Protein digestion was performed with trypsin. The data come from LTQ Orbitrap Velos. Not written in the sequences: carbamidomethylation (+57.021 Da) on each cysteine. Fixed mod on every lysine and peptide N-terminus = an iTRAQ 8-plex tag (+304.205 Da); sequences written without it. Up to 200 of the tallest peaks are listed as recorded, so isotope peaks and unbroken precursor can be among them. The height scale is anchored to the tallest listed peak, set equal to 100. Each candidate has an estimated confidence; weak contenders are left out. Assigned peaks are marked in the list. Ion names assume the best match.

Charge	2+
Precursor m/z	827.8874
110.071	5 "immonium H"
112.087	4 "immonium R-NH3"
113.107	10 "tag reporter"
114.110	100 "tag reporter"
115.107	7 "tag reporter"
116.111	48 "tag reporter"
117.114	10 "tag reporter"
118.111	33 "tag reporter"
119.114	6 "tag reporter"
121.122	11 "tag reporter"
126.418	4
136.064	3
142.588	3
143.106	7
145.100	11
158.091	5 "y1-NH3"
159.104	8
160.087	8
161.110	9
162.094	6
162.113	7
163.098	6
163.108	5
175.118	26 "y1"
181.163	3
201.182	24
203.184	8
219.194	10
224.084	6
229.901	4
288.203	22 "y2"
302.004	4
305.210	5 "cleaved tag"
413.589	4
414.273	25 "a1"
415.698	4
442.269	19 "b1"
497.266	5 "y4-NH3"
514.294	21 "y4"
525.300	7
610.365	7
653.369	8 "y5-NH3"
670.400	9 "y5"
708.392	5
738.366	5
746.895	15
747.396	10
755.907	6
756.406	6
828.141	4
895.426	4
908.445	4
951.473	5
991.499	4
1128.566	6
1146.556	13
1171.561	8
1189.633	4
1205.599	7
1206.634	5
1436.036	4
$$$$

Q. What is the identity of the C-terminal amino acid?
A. Arginine (R)

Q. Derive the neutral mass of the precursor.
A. 1653.760 Da [(m/z − 1.00728) × 2].

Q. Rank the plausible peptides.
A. HM[+15.9949]S[+79.9663]NDRPELR 99%

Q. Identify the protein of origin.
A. ATP-grasp domain-containing protein (PHATRDRAFT_37283, B7G2N1), residues 559 to 568.

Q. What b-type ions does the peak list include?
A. b1.

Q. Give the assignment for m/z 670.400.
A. m/z 670.400 represents y5, namely the last 5 residues (RPELR), charge 1+.

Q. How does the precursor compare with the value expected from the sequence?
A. The calculated value is m/z 827.8873, and the resulting error is +0.1 ppm.